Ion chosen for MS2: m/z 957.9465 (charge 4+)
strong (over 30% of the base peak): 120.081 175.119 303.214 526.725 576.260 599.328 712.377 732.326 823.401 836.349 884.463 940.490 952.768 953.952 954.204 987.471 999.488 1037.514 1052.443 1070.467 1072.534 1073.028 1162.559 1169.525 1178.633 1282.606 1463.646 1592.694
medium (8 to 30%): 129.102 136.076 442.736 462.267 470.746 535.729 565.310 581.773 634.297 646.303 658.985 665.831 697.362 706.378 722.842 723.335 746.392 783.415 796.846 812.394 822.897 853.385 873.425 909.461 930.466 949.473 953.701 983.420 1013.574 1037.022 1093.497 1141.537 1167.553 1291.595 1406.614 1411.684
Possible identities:
1) AREPKDDKPYEDSITLDVAMEEEEEYFHTSVR [90%]
Theoretical neutral mass: 3827.7472 Da
Cleavages seen: 15 of 31
Observed mass: 3827.757 Da
Order not fixed by the main ion series: A1-D6, P9-D12, S13-I14, L16-D17, M20-E23, T29-V31
Annotation:
| m/z | ion |
|---|---|
| 120.081 | F immonium |
| 136.076 | Y immonium |
| 175.119 | y1 |
| 462.267 | y4 |
| 470.746 | b8^2 |
| 565.310 | b5-NH3 |
| 599.328 | y5 |
| 697.362 | b6 |
| 722.842 | b12^2 |
| 746.392 | y6 |
| 812.394 | b7 |
| 822.897 | b14^2 |
| 823.401 | b14^2 13C |
| 873.425 | b15^2 |
| 909.461 | y7 |
| 940.490 | b8 |
| 953.701 | parent-NH3^4 |
| 953.952 | parent-NH3^4 13C |
| 954.204 | parent-NH3^4 13C2 |
| 987.471 | b17^2 |
| 1037.022 | b18^2 |
| 1072.534 | b19^2 |
| 1073.028 | b19^2 13C |
| 1167.553 | y9 |

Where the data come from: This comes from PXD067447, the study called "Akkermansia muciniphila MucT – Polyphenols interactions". Sample: Akkermansia muciniphila ATCC BAA-835. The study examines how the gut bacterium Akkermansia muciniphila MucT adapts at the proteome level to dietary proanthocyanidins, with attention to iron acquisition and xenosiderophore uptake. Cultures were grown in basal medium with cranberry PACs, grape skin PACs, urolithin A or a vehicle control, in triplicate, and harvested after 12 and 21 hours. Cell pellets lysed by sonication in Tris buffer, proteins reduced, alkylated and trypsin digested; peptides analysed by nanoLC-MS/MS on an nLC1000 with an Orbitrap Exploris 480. The sample: strain: MucT (ATCC BAA-835); material: cells; medium: basal medium; treatment: vehicle control; time: 12 h. Digestion of the proteins employed trypsin. Spectra from Orbitrap Exploris 480, fragmentation method HCD.